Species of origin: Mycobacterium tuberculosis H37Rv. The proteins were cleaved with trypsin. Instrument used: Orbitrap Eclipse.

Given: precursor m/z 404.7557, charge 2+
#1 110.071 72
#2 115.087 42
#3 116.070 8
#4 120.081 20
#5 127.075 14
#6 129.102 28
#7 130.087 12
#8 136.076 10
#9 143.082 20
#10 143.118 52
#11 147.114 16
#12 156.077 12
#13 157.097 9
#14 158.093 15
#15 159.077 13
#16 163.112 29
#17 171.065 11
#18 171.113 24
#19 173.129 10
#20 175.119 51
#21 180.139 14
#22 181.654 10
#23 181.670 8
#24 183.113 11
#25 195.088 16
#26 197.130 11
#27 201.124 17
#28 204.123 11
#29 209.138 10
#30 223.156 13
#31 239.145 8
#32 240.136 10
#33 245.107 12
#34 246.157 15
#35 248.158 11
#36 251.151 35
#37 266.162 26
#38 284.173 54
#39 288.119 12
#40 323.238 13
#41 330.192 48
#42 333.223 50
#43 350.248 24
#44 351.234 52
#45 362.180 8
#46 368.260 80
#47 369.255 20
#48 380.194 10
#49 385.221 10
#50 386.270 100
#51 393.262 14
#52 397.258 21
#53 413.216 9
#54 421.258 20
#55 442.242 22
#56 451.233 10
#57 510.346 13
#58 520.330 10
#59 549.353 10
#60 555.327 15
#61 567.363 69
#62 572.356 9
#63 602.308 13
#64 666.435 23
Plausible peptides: {"AAVGILHK": "firm"}
Modified residues: none
Formula: C37H65N11O9
Theoretical neutral mass: 807.4967 Da
Precursor mass error: +0.2 ppm
Explained intensity: 29%
Backbone bonds with an ion: 6 of 7
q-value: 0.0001
Taxon: Mycobacterium tuberculosis
Observed mass: 807.497 Da
Peak annotations: 110.071: Imm-H, 115.087: a2, 129.102: y1-H2O, 130.087: y1-NH3, 143.082: b2, 147.114: y1, 266.162: y2-H2O, 284.173: y2, 397.258: y3, 421.258: GILH internal, 510.346: y4, 567.363: y5, 666.435: y6